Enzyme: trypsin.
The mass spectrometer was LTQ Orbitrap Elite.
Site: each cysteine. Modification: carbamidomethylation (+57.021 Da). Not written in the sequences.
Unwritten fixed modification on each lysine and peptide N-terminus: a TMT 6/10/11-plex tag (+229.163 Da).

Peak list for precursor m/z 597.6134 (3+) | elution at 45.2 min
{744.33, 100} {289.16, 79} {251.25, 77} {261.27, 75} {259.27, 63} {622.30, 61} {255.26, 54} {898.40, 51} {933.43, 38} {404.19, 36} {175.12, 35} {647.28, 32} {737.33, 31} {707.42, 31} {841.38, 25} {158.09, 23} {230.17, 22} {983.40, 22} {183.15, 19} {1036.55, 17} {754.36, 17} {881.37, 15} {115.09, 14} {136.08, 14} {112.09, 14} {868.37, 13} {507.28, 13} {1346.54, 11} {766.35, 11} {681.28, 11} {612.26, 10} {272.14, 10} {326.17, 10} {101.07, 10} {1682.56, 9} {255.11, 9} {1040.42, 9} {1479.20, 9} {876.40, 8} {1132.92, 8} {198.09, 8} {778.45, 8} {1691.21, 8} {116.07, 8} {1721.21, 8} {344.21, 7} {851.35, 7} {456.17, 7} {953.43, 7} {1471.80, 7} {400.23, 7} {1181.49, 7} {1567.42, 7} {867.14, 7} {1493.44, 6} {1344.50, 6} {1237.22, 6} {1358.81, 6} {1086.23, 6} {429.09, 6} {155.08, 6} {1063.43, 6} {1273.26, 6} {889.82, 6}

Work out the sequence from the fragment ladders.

Precursor record: m/z 597.6134 | charge 3+ | neutral mass 1789.818 Da.

The y-ion series, read from the C-terminus, with a start of 19.018 (water plus a proton):
y1 175.12: +156.10 = R
y? 289.16: +114.04 = possibly N, or G + G
y? 404.19: +115.03 = D
y? 647.28: +243.09 = a gap consistent with D + Q, or E + N, or G + W
y? 744.33: +97.05 = P
y? 841.38: +97.05 = P
y? 898.40: +57.02 = G
Mass difference, last y ion to MH+: 892.43 = a gap of unknown composition

Reading from the N-terminal end, the b series starts at a proton (1.007):
b? 344.21: +343.20 = possibly N, or G + G, after taking off the terminal +229.16
b? 507.28: +163.07 = Y
b? 622.30: +115.02 = D
b? 737.33: +115.03 = D

Given the precursor mass, the b ion at 737.33 and the y ion at 898.40 break bonds that are 156.10 apart: R

These steps get as far as [343.20 Da]YDDRGPP[243.09 Da]D[114.04 Da]R, leaving the gaps open.

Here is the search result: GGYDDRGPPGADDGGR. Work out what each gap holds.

Gap 343.20 -> [TMT6plex]-GG (343.206)
Gap 243.09 -> GAD (243.086)
Gap 114.04 -> GG (114.043)
The whole peptide comes to 1789.818 Da, against 1789.818 measured.

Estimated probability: 0.99
Labelled peaks: y8 at 744.33, y3 at 289.16, b4 at 622.30, y10 at 898.40, b7-NH3 at 933.43, y4 at 404.19, y1 at 175.12, y7 at 647.28, b5 at 737.33, y9 at 841.38, y1-NH3 at 158.09, tag ion at 230.17, y10-NH3 at 881.37, immonium Y at 136.08, immonium R-NH3 at 112.09, b3 at 507.28, y3-NH3 at 272.14, b6-NH3 at 876.40, b2 at 344.21, internal-PGADD at 456.17, internal-GP at 155.08